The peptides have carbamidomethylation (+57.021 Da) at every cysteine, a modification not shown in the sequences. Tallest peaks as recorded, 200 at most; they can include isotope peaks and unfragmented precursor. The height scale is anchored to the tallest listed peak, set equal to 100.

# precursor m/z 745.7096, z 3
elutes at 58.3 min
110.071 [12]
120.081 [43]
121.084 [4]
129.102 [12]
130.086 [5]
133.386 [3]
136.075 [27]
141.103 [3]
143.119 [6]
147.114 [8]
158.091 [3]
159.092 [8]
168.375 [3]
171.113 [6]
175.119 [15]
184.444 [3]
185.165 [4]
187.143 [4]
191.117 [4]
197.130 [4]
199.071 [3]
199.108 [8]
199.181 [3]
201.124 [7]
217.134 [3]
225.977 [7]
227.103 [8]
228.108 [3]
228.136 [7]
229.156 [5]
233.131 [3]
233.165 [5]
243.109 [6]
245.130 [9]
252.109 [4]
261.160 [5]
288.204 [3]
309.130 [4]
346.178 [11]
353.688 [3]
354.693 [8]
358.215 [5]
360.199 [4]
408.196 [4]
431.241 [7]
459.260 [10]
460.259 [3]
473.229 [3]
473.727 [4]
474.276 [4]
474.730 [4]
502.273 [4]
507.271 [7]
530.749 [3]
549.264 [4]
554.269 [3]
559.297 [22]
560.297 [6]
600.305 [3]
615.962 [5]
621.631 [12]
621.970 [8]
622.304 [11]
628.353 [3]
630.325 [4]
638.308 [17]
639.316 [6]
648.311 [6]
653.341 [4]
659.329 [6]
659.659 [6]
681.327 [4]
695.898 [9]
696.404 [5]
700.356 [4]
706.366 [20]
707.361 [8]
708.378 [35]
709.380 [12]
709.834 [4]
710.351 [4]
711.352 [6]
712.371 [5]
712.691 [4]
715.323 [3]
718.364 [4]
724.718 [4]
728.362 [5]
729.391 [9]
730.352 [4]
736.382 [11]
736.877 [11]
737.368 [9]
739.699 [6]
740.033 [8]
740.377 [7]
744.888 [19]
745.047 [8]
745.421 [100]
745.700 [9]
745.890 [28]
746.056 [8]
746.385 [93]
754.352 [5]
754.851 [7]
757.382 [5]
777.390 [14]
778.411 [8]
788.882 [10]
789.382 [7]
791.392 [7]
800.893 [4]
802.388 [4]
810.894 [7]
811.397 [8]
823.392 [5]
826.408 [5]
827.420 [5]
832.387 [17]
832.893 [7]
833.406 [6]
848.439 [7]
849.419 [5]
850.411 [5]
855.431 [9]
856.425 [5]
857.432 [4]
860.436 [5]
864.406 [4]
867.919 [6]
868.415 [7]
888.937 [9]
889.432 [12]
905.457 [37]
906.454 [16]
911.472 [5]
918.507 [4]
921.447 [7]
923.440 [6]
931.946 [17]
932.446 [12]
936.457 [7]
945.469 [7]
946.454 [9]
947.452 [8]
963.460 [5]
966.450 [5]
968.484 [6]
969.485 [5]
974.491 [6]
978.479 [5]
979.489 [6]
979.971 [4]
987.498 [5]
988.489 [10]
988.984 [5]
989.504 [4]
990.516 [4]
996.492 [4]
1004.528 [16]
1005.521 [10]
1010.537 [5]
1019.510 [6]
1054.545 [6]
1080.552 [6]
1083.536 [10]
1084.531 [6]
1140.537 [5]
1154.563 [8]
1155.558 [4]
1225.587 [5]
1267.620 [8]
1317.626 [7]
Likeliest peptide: TPFLLSGTTYADLM[Oxidation]PHDLAR
Confidence in the match: 99%
Modified residues: oxidation on M14
Molecular formula: C100H155N25O31S
Calculated mass: 2234.1042 Da
Mass error: +1.3 ppm
Bond coverage: 13 of 19
Measured neutral mass: 2234.107 Da
Residues the ladder does not order: T1-P2, G7-T8, L13-M14, P15-H16, D17-A19
Annotation: y1 = 175.119; y4 = 474.276; y6 = 708.378; y6++ = 354.693; y8 = 968.484; y9 = 1083.536; y10 = 1154.563; y11 = 1317.626; y11++ = 659.329; y12++ = 709.834; y14++ = 788.882; y15++ = 832.387; y16++ = 888.937; y17++ = 945.469; b2 = 199.108; b3 = 346.178; b4 = 459.260; b9 = 918.507; b12 = 1267.620; y1-NH3 = 158.091; y15-H2O++ = 823.392; y17-H2O++ = 936.457; a2 = 171.113; precursor-H2O+++ = 739.699; internal PFL = 358.215; imm H = 110.071; imm F = 120.081; imm Y = 136.075; imm F iso1 = 121.084; b4 iso1 = 460.259; y6 iso1 = 709.380; precursor-H2O+++ iso1 = 740.033; y14++ iso1 = 789.382; y15++ iso1 = 832.893; y16++ iso1 = 889.432; y8 iso1 = 969.485; y9 iso1 = 1084.531; y10 iso1 = 1155.558

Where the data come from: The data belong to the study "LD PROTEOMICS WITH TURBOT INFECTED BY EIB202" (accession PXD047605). Sample source (organism): Scophthalmus maximus. Proteins were proteolysed with trypsin. The instrument was Q Exactive HF, and the fragmentation method was HCD.